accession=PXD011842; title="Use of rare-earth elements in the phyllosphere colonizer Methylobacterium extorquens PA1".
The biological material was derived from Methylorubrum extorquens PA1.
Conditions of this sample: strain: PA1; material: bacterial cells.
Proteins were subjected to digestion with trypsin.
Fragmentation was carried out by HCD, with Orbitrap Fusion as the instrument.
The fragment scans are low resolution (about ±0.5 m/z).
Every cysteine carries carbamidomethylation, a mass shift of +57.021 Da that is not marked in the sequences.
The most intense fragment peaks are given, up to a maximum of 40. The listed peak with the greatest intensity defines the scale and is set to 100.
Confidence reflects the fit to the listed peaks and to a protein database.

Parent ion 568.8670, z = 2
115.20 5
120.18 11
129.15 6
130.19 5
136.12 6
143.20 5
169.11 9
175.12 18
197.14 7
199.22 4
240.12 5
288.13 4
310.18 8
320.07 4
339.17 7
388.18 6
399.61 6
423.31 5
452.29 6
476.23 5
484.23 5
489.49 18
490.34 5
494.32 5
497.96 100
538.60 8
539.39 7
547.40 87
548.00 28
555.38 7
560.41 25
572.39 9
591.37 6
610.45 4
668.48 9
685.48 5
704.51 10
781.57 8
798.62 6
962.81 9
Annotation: a1 (115.20) | b1 (143.20) | y1 (175.12) | b2 (240.12) | b3 (339.17) | y3 (388.18) | b4 (452.29) | y4-NH3 (484.23) | y9^2 (497.96) | b5-H2O (547.40) | y5-NH3 (555.38) | y5 (572.39) | y6-NH3 (668.48) | y6 (685.48) | y7-NH3 (781.57) | y7 (798.62) | b9 (962.81)
Likeliest peptide: (carb)-VPVLLALGRR (confidence 90%)
Modifications: carbamylation on the N-terminus | Elemental formula: C51H93N17O12 | Monoisotopic mass: 1135.7190 Da | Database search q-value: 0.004 | Protein's organism: Methylorubrum extorquens | Observed mass: 1135.719 Da